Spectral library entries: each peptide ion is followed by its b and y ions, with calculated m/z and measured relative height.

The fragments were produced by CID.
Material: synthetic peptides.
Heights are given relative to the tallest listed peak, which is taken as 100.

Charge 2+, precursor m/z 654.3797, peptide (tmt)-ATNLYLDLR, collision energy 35
288.203 (77) (y_2)
301.207 (2) (b_1)
402.255 (1) (b_2)
516.314 (3) (y_4)
629.382 (7) (b_4)
679.377 (1) (y_5)
792.445 (7) (b_5)
905.529 (5) (b_6)
906.504 (4) (y_7)
1007.552 (3) (y_8)
1020.556 (100) (b_7)
1133.640 (3) (b_8)

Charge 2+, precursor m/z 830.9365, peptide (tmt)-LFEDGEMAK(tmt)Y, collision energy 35
343.254 (20) (b_1)
490.323 (8) (b_2)
521.757 (1) (y_7^2)
539.339 (11) (y_2)
586.279 (2) (y_8^2)
610.376 (12) (y_3)
619.365 (21) (b_3)
659.813 (1) (y_9^2)
734.392 (74) (b_4)
740.400 (100) (b_9^2)
741.417 (25) (y_4)
791.414 (14) (b_5)
870.459 (2) (y_5)
920.456 (14) (b_6)
927.481 (72) (y_6)
1042.508 (14) (y_7)
1051.497 (6) (b_7)
1122.534 (7) (b_8)
1171.550 (9) (y_8)
1318.619 (24) (y_9)

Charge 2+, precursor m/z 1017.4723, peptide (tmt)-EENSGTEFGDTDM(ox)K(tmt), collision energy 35
359.213 (6) (b_1)
376.276 (5) (y_1)
488.255 (12) (b_2)
523.311 (23) (y_2)
602.298 (9) (b_3)
638.338 (1) (y_3)
689.330 (8) (b_4)
739.386 (27) (y_4)
746.352 (6) (b_5)
773.848 (1) (y_12^2)
847.399 (19) (b_6)
854.413 (2) (y_5)
911.434 (9) (y_6)
976.442 (100) (b_7)
1058.503 (12) (y_7)
1123.510 (19) (b_8)
1180.532 (6) (b_9)
1187.545 (3) (y_8)
1288.593 (2) (y_9)
1295.559 (71) (b_10)
1345.614 (4) (y_10)
1396.607 (3) (b_11)
1432.646 (4) (y_11)
1511.634 (64) (b_12)
1546.689 (5) (y_12)
1658.669 (3) (b_13)
1675.732 (2) (y_13)

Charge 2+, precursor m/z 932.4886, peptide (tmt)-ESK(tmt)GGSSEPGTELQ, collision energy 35
359.213 (2) (b_1)
446.245 (1) (b_2)
546.308 (2) (b_7^2)
610.830 (18) (b_8^2)
644.325 (24) (y_6)
659.356 (4) (b_9^2)
687.867 (5) (b_10^2)
709.870 (16) (y_12^2)
738.391 (11) (b_11^2)
773.368 (2) (y_7)
803.503 (91) (b_3)
859.454 (100) (b_13^2)
860.524 (34) (b_4)
917.546 (3) (b_5)
1004.578 (4) (b_6)
1061.475 (1) (y_11)
1091.610 (5) (b_7)
1220.652 (53) (b_8)
1374.727 (1) (b_10)
1418.732 (3) (y_12)
1505.765 (3) (y_13)
1604.817 (1) (b_12)

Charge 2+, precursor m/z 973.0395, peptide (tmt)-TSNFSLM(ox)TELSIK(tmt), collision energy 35
331.218 (17) (b_1)
376.276 (100) (y_1)
418.250 (8) (b_2)
489.360 (42) (y_2)
532.293 (33) (b_3)
576.392 (58) (y_3)
679.361 (33) (b_4)
689.476 (67) (y_4)
766.393 (42) (b_5)
818.518 (25) (y_5)
879.477 (50) (b_6)
919.566 (75) (y_6)
1026.513 (17) (b_7)
1066.602 (17) (y_7)
1127.560 (8) (b_8)
1179.686 (8) (y_8)
1256.603 (25) (b_9)
1266.718 (17) (y_9)
1369.687 (25) (b_10)
1413.786 (8) (y_10)
1456.719 (17) (b_11)
1569.803 (17) (b_12)

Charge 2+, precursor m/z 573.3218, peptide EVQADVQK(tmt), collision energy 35
229.118 (2) (b_2)
357.177 (6) (b_3)
359.718 (2) (y_4^2)
376.276 (66) (y_1)
428.214 (4) (b_4)
459.266 (46) (y_6^2)
504.334 (100) (y_2)
508.801 (5) (y_7^2)
543.241 (19) (b_5)
603.403 (24) (y_3)
642.309 (36) (b_6)
718.430 (27) (y_4)
770.368 (15) (b_7)
789.467 (20) (y_5)
917.525 (3) (y_6)

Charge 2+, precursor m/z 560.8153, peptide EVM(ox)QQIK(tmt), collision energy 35
376.154 (100) (b_3)
446.760 (27) (y_5^2)
489.360 (45) (y_2)
496.294 (4) (y_6^2)
504.212 (4) (b_4)
617.418 (13) (y_3)
632.271 (8) (b_5)
745.355 (19) (b_6)
892.512 (1) (y_5)

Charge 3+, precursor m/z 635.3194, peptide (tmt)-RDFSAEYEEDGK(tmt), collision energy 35
251.153 (5) (b_2^2)
274.666 (2) (y_3^2)
324.687 (1) (b_3^2)
368.203 (2) (b_4^2)
376.276 (16) (y_1)
386.271 (2) (b_1)
403.708 (3) (y_5^2)
433.297 (56) (y_2)
468.243 (30) (b_6^2)
485.240 (2) (y_6^2)
501.298 (6) (b_2)
548.324 (29) (y_3)
549.775 (22) (b_7^2)
585.280 (2) (y_8^2)
614.296 (65) (b_8^2)
628.796 (9) (y_9^2)
648.367 (10) (b_3)
677.367 (20) (y_4)
678.817 (61) (b_9^2)
702.330 (3) (y_10^2)
736.331 (100) (b_10^2)
759.844 (2) (y_11^2)
764.841 (6) (b_11^2)
806.436 (9) (b_5)
935.478 (8) (b_6)
969.473 (7) (y_6)
1098.542 (3) (b_7)
1227.584 (2) (b_8)
1403.653 (1) (y_10)

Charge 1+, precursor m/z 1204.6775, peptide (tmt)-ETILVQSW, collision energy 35
359.213 (9) (b_1)
460.260 (37) (b_2)
573.345 (63) (b_3)
632.340 (2) (y_5)
686.429 (100) (b_4)
785.497 (89) (b_5)
846.472 (2) (y_7)
913.556 (59) (b_6)
1000.588 (78) (b_7)

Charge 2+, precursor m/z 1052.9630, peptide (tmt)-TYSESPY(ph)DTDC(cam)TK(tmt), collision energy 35
331.218 (9) (b_1)
376.276 (29) (y_1)
477.323 (12) (y_2)
494.281 (33) (b_2)
581.313 (10) (b_3)
606.246 (3) (y_7^2)
637.354 (100) (y_3)
698.289 (6) (y_9^2)
710.356 (78) (b_4)
752.381 (17) (y_4)
762.810 (11) (y_10^2)
797.388 (86) (b_5)
806.326 (13) (y_11^2)
853.429 (83) (y_5)
887.858 (10) (y_12^2)
894.441 (31) (b_6)
968.456 (20) (y_6)
1137.470 (7) (b_7)
1211.485 (9) (y_7)
1252.497 (51) (b_8)
1308.538 (73) (y_8)
1353.545 (3) (b_9)
1395.570 (73) (y_9)
1468.572 (41) (b_10)
1611.645 (16) (y_11)
1628.603 (6) (b_11)
1774.708 (7) (y_12)

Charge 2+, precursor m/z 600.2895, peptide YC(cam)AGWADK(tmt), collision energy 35
324.101 (23) (b_2)
374.713 (2) (y_4^2)
376.276 (45) (y_1)
395.138 (16) (b_3)
403.224 (2) (y_5^2)
438.742 (4) (y_6^2)
452.160 (16) (b_4)
491.303 (53) (y_2)
518.758 (15) (y_7^2)
562.340 (100) (y_3)
638.239 (44) (b_5)
709.276 (23) (b_6)
748.419 (23) (y_4)
805.441 (39) (y_5)
824.303 (18) (b_7)
876.478 (67) (y_6)

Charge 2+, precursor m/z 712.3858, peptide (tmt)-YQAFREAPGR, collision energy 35
232.140 (1) (y_2)
329.193 (22) (y_3)
393.234 (14) (b_1)
400.230 (100) (y_4)
416.725 (1) (y_7^2)
448.253 (5) (b_5^2)
452.243 (2) (y_8^2)
512.774 (14) (b_6^2)
516.273 (4) (y_9^2)
521.292 (18) (b_2)
529.273 (18) (y_5)
548.293 (22) (b_7^2)
592.329 (15) (b_3)
596.819 (6) (b_8^2)
625.330 (33) (b_9^2)
685.374 (9) (y_6)
739.398 (9) (b_4)
832.442 (6) (y_7)
895.499 (21) (b_5)
903.480 (7) (y_8)
1024.541 (99) (b_6)
1031.538 (7) (y_9)
1095.578 (33) (b_7)
1249.653 (35) (b_9)

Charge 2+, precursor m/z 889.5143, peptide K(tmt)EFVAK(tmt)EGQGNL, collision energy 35
487.308 (12) (b_2)
488.246 (2) (y_5)
572.830 (2) (y_9^2)
581.373 (14) (b_6^2)
617.289 (3) (y_6)
634.376 (6) (b_3)
645.895 (39) (b_7^2)
674.405 (10) (b_8^2)
710.885 (1) (y_11^2)
733.445 (10) (b_4)
738.435 (22) (b_9^2)
766.945 (14) (b_10^2)
804.482 (10) (b_5)
823.967 (100) (b_11^2)
974.547 (7) (y_7)
1045.584 (12) (y_8)
1144.652 (5) (y_9)
1161.740 (5) (b_6)
1290.782 (2) (b_7)
1291.721 (11) (y_10)
1347.804 (1) (b_8)
1420.763 (1) (y_11)